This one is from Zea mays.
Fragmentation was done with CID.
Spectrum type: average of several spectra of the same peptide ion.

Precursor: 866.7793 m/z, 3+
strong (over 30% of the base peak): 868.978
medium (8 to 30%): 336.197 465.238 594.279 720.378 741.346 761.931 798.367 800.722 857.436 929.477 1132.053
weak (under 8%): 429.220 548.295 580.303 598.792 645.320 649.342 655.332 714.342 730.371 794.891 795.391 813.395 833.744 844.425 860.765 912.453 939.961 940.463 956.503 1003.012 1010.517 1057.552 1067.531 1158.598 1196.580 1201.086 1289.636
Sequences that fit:
#1 VVHEEFGIVEGLMTTVHATTATQK | high
Modifications: none
Elemental formula: C114H184N30O37S
Calculated monoisotopic mass: 2597.3159 Da
Matched intensity: 67%
Ion assignments:
- 336.20: b3
- 429.22: y8^2
- 465.24: b4
- 548.30: y5
- 594.28: b5
- 598.79: b11^2
- 645.32: y12^2
- 649.34: y6
- 655.33: b12^2
- 720.38: y7
- 730.37: y14^2
- 741.35: b6
- 794.89: y15^2
- 795.39: y15^2 iso1
- 798.37: b7
- 800.72: y22^3
- 833.74: y23^3
- 844.43: y16^2
- 857.44: y8
- 860.77: p-H2O^3
- 929.48: y18^2
- 939.96: b17^2
- 940.46: b17^2 iso1
- 956.50: y9
- 1003.01: y19^2
- 1010.52: b9
- 1057.55: y10
- 1067.53: y20^2
- 1132.05: y21^2
- 1158.60: y11
- 1196.58: b11
- 1289.64: y12